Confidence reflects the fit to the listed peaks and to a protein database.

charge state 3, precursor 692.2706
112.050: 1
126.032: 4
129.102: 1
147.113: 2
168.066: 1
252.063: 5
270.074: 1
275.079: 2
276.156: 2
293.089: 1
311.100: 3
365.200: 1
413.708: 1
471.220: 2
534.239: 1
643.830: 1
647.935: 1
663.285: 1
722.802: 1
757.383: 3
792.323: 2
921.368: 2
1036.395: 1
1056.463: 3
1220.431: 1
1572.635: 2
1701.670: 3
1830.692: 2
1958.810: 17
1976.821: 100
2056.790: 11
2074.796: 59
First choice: ERDKEVS[Phospho]DDEEEEEEK
Match confidence: probable
Precursor error: +0.0 ppm | Share of listed intensity explained: 36% | Backbone bonds with an ion: 8 of 15 | Protein's organism: Exaiptasia diaphana | Precursor neutral mass: 2073.790 Da
What each peak is: 147.113 (y1 +K) | 276.156 (y2 +E) | 534.239 (y4 +EE) | 663.285 (y5 +E) | 792.323 (y6 +E) | 921.368 (y7 +E) | 1036.395 (y8 +D) | 757.383 (b6) | 129.102 (y1-H2O) | 1220.431 (y10-H3PO4) | 413.708 (b7-H3PO4++) | 471.220 (b8-H3PO4++) | 1056.463 (b9-H3PO4) | 1572.635 (b13-H3PO4) | 1701.670 (b14-H3PO4) | 2074.796 (p)

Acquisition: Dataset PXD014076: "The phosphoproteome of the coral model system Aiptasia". Organism(s): Exaiptasia diaphana. Sample details: material: whole anemones; extract: TiO2 phosphopeptide enrichment after high pH fractionation. Digested with trypsin. Where isotope peaks gave a fragment's charge, it was converted to its singly charged m/z.